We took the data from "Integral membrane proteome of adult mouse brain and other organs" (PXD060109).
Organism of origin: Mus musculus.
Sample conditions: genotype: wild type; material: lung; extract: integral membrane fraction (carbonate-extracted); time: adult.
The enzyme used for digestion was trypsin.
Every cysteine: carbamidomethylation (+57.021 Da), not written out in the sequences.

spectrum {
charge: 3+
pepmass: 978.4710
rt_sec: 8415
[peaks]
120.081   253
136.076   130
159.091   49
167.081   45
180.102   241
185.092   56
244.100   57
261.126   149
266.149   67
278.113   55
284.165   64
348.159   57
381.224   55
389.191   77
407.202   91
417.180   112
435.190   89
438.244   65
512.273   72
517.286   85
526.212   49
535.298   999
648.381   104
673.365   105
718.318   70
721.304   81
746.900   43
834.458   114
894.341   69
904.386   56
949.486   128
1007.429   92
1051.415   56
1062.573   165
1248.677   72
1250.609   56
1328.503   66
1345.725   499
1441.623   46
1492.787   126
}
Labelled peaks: y3 381.224 | y4 438.244 | y5 535.298 | y6 648.381 | y7 834.458 | y8 949.486 | y9 1062.573 | y11 1248.677 | y12 1345.725 | y12^2 673.365 | y13 1492.787 | y13^2 746.900 | b2 261.126 | b3 348.159 | b4 435.190 | b6 718.318 | b8 904.386 | b9 1051.415 | b12 1441.623 | b4-18 417.180 | int(SP-18) 167.081 | int(SP) 185.092 | int(YN) 278.113 | int(PGPH) 389.191 | int(PSVLD) 512.273 | immonium F 120.081 | immonium Y 136.076 | immonium W 159.091
Peptide: IM(ox)SSPWGEM(ox)YNIFPSVLDWIPGPHK
P(correct): 0.99
Modifications: oxidation on M2 and oxidation on M9 | Molecular formula: C137H197N31O37S2 | Monoisotopic mass: 2932.3928 Da | Mass error: -0.6 ppm | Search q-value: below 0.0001 | Protein match: Cytochrome P450 2F2 (Cyp2f2, P33267) | Protein positions: 208-232 | Organism: Mus musculus | Measured neutral mass: 2932.391 Da | Order not shown by the fragments: I1-M2, P5-W6, G7-E8, Y10-I12, S15-V16, P23-K25